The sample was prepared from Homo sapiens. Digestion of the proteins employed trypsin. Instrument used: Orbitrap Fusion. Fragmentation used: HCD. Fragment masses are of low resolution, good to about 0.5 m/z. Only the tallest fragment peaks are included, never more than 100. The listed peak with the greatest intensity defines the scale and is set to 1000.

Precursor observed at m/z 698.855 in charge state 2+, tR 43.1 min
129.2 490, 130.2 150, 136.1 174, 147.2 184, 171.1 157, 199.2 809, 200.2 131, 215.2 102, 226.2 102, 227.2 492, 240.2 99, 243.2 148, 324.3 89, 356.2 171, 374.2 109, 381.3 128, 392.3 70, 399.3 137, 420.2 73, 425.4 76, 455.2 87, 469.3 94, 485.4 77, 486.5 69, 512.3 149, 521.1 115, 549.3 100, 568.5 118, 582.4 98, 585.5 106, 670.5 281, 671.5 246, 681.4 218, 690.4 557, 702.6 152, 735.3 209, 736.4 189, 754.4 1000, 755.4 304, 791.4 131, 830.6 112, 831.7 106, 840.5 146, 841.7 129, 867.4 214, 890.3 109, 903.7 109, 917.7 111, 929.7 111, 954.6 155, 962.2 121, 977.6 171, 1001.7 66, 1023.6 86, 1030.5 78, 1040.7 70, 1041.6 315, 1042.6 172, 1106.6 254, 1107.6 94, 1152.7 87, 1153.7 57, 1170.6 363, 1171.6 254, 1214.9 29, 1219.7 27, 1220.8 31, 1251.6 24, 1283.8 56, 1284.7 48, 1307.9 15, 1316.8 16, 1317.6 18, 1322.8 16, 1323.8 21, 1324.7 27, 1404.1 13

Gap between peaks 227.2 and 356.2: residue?
The spacing of 129.0 matches glutamate (E), whose residue mass is 129.0.

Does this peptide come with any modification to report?
Modified: yes (oxidation on M8).

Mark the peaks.
147.2 [y1 +K]; 381.3 [y3 +YA]; 754.4 [y6 +PM(ox)E]; 867.4 [y7 +I]; 954.6 [y8 +S]; 1041.6 [y9 +S]; 1170.6 [y10 +E]; 1283.8 [y11 +L]; 227.2 [b2 +IL]; 356.2 [b3 +E]; 129.2 [y1-H2O]; 1023.6 [y9-H2O]; 512.3 [b5-H2O]; 199.2 [a2]; 136.1 [immonium Y]; 755.4 [y6 M+1]; 1042.6 [y9 M+1]; 1171.6 [y10 M+1]; 1284.7 [y11 M+1]

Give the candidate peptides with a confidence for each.
ILESSIPM(ox)EYAK
Chance of being right: 99%
Close rivals: -

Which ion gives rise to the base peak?
Ion: y6. m/z: 754.4. Corresponds to the last 6 residues (PMEYAK), charge 1+.

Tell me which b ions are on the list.
b2 and b3.

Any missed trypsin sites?
No site was missed.